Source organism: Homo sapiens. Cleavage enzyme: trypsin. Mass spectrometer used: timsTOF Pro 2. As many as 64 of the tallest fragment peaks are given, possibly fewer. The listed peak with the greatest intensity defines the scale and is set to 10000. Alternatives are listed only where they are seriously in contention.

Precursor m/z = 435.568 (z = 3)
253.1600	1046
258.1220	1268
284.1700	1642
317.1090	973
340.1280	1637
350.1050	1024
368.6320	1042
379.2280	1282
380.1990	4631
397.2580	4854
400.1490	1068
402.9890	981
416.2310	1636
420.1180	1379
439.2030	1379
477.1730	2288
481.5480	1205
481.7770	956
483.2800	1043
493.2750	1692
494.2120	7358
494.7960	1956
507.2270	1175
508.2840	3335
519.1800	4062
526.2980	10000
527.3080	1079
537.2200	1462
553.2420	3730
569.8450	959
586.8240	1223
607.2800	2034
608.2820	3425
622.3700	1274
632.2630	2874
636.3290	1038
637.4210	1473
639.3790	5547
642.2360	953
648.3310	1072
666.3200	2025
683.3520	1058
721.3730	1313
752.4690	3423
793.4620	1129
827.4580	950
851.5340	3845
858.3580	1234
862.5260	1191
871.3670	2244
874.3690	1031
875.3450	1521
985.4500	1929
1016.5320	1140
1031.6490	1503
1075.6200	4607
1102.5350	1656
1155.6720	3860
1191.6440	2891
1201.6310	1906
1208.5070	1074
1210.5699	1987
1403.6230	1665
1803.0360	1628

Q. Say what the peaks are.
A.
284.1700  y2
317.1090  b3
397.2580  y3
493.2750  internal IELH
494.7960  y8^2
508.2840  y4-H2O
526.2980  y4
553.2420  b5
586.8240  y10-H2O^2
639.3790  y5
666.3200  b6
752.4690  y6
851.5340  y7
1075.6200  y9

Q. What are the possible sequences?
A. NDSHVLIELHK (very strong, 99%)

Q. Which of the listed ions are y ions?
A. y2, y3, y4, y5, y6, y7, y8 and y9.

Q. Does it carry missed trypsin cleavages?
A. There are none.

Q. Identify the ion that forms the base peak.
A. m/z: 526.2980 | Ion: y4 | Description: the last 4 residues (ELHK), charge 1+

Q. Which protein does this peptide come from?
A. Cdc42-interacting protein 4 (TRIP10, Q15642), residues 263 to 273.